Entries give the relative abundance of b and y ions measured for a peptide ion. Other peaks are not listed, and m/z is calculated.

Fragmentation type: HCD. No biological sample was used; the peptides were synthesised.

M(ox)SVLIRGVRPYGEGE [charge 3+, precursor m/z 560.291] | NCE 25
148.060; 17 = y1 | 205.082; 28 = y2 | 235.075; 9 = b2 | 334.143; 6 = b3 | 358.710; 1 = b6++ |
387.221; 1 = b7++ | 391.146; 1 = y4 | 436.755; 1 = b8++ | 447.227; 1 = b4 | 514.805; 3 = b9++ |
560.281; 100 = y10++ | 616.823; 8 = y11++ | 644.863; 2 = b11++ | 651.262; 2 = y6 | 673.365; 35 = y12++ |
673.374; 35 = b12++ | 722.899; 29 = y13++ | 737.895; 29 = b13++ | 766.406; 40 = b14++ | 766.415; 40 = y14++ |
807.363; 1 = y7 | 963.453; 1 = y9

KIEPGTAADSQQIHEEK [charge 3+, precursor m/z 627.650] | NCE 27
147.113; 7 = y1 | 242.186; 9 = b2 | 271.632; 2 = y4++ | 276.155; 14 = y2 | 313.679; 1 = b6++ |
328.174; 2 = y5++ | 349.198; 2 = b7++ | 371.229; 31 = b3 | 384.716; 2 = b8++ | 392.203; 2 = y6++ |
405.198; 12 = y3 | 442.230; 2 = b9++ | 456.233; 2 = y7++ | 485.746; 4 = b10++ | 499.749; 27 = y8++ |
525.303; 1 = b5 | 542.257; 28 = y4 | 549.775; 3 = b11++ | 557.262; 7 = y9++ | 592.781; 6 = y10++ |
613.804; 6 = b12++ | 626.351; 6 = b6 | 655.341; 16 = y5 | 670.346; 2 = b13++ | 678.823; 2 = y12++ |
697.388; 12 = b7 | 707.334; 5 = y13++ | 738.876; 9 = b14++ | 755.860; 100 = y14++ | 768.425; 7 = b8 |
783.400; 15 = y6 | 803.397; 14 = b15++ | 820.382; 31 = y15++ | 867.918; 10 = b16++ | 876.924; 19 = y16++ |
883.452; 15 = b9 | 911.458; 4 = y7 | 970.484; 3 = b10 | 998.490; 8 = y8 | 1098.543; 4 = b11 |
1113.517; 8 = y9 | 1184.554; 5 = y10 | 1226.601; 2 = b12 | 1255.591; 2 = y11 | 1339.685; 2 = b13 |
1413.661; 1 = y13 | 1510.713; 1 = y14

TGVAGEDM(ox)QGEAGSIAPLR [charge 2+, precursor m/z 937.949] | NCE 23
175.119; 12 = y1 | 258.145; 11 = b3 | 329.182; 12 = b4 | 385.256; 100 = y3 | 386.203; 3 = b5 |
456.293; 74 = y4 | 515.246; 15 = b6 | 569.377; 10 = y5 | 630.273; 14 = b7 | 656.409; 13 = y6 |
713.430; 28 = y7 | 773.862; 24 = y15++ | 777.308; 7 = b8 | 784.468; 29 = y8 | 809.380; 63 = y16++ |
858.915; 13 = y17++ | 905.367; 15 = b9 | 913.510; 6 = y9 | 962.388; 4 = b10 | 970.532; 30 = y10 |
1091.431; 19 = b11 | 1098.590; 9 = y11 | 1162.468; 18 = b12 | 1219.490; 5 = b13 | 1245.626; 10 = y12 |
1306.522; 5 = b14 | 1360.653; 16 = y13 | 1419.606; 20 = b15 | 1489.695; 4 = y14 | 1490.643; 32 = b16 |
1546.717; 12 = y15 | 1700.780; 2 = b18

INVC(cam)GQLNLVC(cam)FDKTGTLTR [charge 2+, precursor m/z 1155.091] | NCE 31
175.119; 14 = y1 | 228.134; 60 = b2 | 276.167; 11 = y2 | 327.203; 27 = b3 | 389.251; 8 = y3 |
487.233; 9 = b4 | 490.298; 6 = y4 | 544.255; 6 = b5 | 547.320; 26 = y5 | 648.367; 30 = y6 |
672.313; 25 = b6 | 762.896; 8 = y13++ | 776.462; 55 = y7 | 785.397; 21 = b7 | 819.438; 6 = y14++ |
891.489; 21 = y8 | 899.440; 10 = b8 | 911.978; 15 = y16++ | 991.993; 33 = y17++ | 1012.524; 18 = b9 |
1038.558; 25 = y9 | 1041.527; 21 = y18++ | 1098.549; 10 = y19++ | 1111.593; 6 = b10 | 1198.589; 100 = y10 |
1297.657; 61 = y11 | 1410.741; 30 = y12 | 1524.784; 52 = y13 | 1637.868; 26 = y14 | 1762.861; 2 = b15 |
1765.927; 4 = y15 | 1822.948; 12 = y16 | 1982.979; 5 = y17

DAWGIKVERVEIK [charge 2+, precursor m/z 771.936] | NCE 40
147.113; 67 = y1 | 187.071; 15 = b2 | 260.197; 56 = y2 | 373.151; 27 = b3 | 389.239; 4 = y3 |
430.172; 100 = b4 | 488.308; 4 = y4 | 500.811; 11 = y8++ | 528.285; 4 = b9++ | 557.353; 3 = y9++ |
585.864; 10 = y10++ | 642.341; 6 = b11++ | 644.409; 21 = y5 | 678.904; 7 = y11++ | 714.422; 4 = y12++ |
773.452; 24 = y6 | 872.520; 76 = y7 | 1000.615; 69 = y8 | 1055.563; 3 = b9 | 1113.699; 15 = y9 |
1170.720; 47 = y10 | 1283.674; 7 = b11 | 1356.800; 5 = y11

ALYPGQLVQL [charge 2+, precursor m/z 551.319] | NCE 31
132.102; 100 = y1 | 185.128; 72 = b2 | 260.160; 52 = y2 | 743.409; 64 = b7 | 754.446; 90 = y7 |
970.536; 40 = b9

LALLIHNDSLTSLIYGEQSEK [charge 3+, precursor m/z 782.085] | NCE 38
147.113; 28 = y1 | 185.128; 39 = b2 | 276.155; 14 = y2 | 298.213; 43 = b3 | 363.187; 46 = y3 |
411.297; 24 = b4 | 489.274; 5 = b9++ | 491.246; 23 = y4 | 524.381; 6 = b5 | 620.289; 12 = y5 |
661.440; 14 = b6 | 677.310; 72 = y6 | 840.373; 100 = y7 | 890.509; 17 = b8 | 953.457; 40 = y8 |
977.541; 55 = b9 | 1066.542; 6 = y9 | 1090.625; 13 = b10 | 1153.573; 6 = y10 | 1278.705; 4 = b12